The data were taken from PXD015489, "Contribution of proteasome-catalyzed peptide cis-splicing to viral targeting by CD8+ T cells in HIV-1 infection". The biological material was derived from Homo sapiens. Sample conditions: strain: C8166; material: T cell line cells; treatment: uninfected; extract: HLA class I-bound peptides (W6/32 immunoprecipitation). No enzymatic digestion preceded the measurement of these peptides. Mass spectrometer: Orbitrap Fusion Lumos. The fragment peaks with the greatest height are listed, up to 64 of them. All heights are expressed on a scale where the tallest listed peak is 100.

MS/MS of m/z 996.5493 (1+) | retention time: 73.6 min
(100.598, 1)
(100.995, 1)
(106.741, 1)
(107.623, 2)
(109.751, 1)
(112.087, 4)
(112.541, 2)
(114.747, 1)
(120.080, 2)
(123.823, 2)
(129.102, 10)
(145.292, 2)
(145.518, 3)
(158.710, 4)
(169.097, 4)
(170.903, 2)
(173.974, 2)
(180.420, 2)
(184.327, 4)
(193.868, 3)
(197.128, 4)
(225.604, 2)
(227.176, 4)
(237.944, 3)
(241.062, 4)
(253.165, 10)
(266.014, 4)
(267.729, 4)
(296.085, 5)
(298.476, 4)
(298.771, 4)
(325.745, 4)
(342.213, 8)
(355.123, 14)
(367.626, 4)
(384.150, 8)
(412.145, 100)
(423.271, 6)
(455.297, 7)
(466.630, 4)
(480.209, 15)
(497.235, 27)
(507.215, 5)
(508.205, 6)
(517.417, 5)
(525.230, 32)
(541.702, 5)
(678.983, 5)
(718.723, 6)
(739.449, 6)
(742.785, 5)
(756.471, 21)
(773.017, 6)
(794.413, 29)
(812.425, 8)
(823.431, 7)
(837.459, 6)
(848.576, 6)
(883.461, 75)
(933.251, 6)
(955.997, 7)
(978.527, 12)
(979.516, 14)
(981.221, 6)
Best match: [-17.0265]-QENGLLRAL, very high
Modified residues: cyclisation to pyroglutamate on the N-terminus
Formula: C43H73N13O14
Precursor mass error: +2.0 ppm
Bonds covered: 5 of 8
Protein's organism: Homo sapiens
Measured neutral mass: 995.542 Da
Order not shown by the fragments: Q1-E2, L6-R7, A8-L9
Marked peaks: {"imm R-NH3": 112.09, "internal LL": 227.18, "b3": 355.12, "a4": 384.15, "b4": 412.15, "y4-NH3": 455.30, "a5": 497.24, "b5-H2O": 507.22, "b5-NH3": 508.21, "b5": 525.23, "y7-NH3": 739.45, "y7": 756.47, "b7": 794.41, "precursor-H2O": 978.53, "precursor-NH3": 979.52}